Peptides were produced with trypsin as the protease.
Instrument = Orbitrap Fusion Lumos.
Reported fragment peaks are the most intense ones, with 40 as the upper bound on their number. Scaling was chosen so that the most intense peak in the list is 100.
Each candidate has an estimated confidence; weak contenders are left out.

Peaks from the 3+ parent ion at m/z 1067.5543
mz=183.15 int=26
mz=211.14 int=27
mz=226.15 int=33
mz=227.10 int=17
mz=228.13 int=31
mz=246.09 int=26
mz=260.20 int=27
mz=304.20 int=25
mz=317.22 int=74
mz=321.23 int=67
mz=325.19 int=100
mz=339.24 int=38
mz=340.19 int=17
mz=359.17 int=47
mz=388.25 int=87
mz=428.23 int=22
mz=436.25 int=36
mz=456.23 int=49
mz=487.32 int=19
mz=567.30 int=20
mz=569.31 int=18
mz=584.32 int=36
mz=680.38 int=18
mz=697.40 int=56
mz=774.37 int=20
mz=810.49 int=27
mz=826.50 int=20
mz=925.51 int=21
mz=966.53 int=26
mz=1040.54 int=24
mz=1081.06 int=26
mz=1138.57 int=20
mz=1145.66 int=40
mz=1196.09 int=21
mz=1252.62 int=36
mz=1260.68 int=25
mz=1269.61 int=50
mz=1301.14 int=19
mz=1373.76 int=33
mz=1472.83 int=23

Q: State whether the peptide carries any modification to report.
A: No, none to report.

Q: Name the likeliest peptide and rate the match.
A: KPLNMILDDGGDLTNMVIDRYPELVAGIK, 99%

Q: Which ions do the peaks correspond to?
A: y2 at 260.20, y3 at 317.22, y4 at 388.25, y5 at 487.32, y8 at 826.50, y10 at 1145.66, y11 at 1260.68, y12 at 1373.76, y13 at 1472.83, y17^2 at 966.53, y20^2 at 1081.06, y21^2 at 1138.57, y22^2 at 1196.09, b2 at 226.15, b3 at 339.24, b5 at 584.32, b6 at 697.40, b7 at 810.49, b8 at 925.51, b9 at 1040.54, b12 at 1269.61, b23^2 at 1301.14, b3-18 at 321.23, b4-17 at 436.25, b5-17 at 567.30, b6-17 at 680.38, int. PL-28 at 183.15, int. PL at 211.14, int. PE at 227.10, int. LN at 228.13, int. NM at 246.09, int. PLN at 325.19, int. PEL at 340.19, int. LNM at 359.17, int. PLNM at 456.23, int. PLNMI at 569.31

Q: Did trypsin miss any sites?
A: The enzyme failed to cut after R20, giving a count of 1.

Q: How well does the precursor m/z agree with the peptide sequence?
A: The m/z calculates to 1067.5613, so the error is -6.6 ppm.

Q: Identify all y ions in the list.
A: y2, y3, y4, y5, y8, y10, y11, y12, y13, y17, y20, y21 and y22.